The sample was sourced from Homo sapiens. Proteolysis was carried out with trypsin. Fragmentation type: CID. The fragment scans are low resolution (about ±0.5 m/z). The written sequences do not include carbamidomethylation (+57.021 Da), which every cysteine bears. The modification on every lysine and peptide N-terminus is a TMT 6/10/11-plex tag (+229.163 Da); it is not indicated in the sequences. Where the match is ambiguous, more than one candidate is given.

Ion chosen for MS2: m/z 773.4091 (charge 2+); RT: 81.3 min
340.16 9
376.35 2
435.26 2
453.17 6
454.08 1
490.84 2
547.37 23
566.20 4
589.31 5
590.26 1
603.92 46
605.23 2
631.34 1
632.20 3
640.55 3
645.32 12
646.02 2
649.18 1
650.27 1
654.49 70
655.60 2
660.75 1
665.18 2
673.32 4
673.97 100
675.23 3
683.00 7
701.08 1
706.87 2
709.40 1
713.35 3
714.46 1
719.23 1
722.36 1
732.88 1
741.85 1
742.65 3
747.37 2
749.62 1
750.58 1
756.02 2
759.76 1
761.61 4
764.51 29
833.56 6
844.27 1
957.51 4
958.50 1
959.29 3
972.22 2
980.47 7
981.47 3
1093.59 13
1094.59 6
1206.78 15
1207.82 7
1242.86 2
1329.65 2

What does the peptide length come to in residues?
A total of 11 residues.

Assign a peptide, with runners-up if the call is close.
EETPFFLLTGY
Estimated probability: 0.99
Other possibilities: n/a

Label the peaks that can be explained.
y3 = 340.16; y4 = 453.17; y4 M+1 = 454.08; y5 = 566.20; b3 = 589.31; b3 M+1 = 590.26; y6 = 713.35; y6 M+1 = 714.46; parent-18^2+ = 764.51; b5 = 833.56; y8 = 957.51; y8 M+1 = 958.50; b6 = 980.47; b6 M+1 = 981.47; b7 = 1093.59; b7 M+1 = 1094.59; b8 = 1206.78; b8 M+1 = 1207.82

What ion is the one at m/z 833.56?
m/z: 833.56 | Ion: b5 | Description: the first 5 residues (EETPF), charge 1+

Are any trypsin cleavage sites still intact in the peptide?
Zero missed sites.

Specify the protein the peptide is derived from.
Desmoglein-2 (DSG2, Q14126), residues 120 to 130.